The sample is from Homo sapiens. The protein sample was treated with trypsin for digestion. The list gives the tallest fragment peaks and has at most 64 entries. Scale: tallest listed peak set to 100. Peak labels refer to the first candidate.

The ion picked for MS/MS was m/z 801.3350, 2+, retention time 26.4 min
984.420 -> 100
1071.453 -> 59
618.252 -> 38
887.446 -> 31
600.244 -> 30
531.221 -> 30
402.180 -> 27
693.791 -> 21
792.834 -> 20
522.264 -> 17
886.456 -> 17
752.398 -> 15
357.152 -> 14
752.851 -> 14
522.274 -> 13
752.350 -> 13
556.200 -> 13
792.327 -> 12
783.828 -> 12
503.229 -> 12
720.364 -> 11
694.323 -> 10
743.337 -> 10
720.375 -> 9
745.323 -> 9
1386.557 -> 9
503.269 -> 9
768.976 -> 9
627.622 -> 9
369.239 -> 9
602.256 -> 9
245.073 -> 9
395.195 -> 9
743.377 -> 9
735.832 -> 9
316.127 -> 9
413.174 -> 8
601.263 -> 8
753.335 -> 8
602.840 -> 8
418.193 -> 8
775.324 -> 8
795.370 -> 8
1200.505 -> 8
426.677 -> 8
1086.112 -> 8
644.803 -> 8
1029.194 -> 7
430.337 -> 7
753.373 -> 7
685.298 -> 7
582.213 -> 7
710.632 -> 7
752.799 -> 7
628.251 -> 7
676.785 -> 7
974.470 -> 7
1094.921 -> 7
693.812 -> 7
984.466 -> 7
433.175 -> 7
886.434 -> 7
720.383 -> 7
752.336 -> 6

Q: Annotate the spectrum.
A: 316.127 = int. WE | 395.195 = y7-98^2 | 402.180 = b3 | 503.229 = a4 | 522.264 = y4 | 531.221 = b4 | 600.244 = b5-18 | 618.252 = b5 | 644.803 = y11-98^2 | 693.791 = y11^2 | 720.364 = y6 | 752.350 = prec-98^2 | 752.851 = prec-98^2 M+1 | 792.327 = prec-18^2 | 792.834 = prec-17^2 | 886.434 = y8-98 | 984.420 = y8 | 1071.453 = y9 | 1200.505 = y10 | 1386.557 = y11

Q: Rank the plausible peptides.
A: SQWESPS[Phospho]PTPSYR - fairly confident, 90%; alternatively SQWESPSPT[Phospho]PSYR - doubtful, 5%
The peaks do not settle the modification site.

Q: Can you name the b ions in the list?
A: b3, b4 and b5.

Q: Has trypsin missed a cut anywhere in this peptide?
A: No site was missed.

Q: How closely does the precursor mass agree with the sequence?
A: Theoretical m/z 801.3352; mass error -0.3 ppm.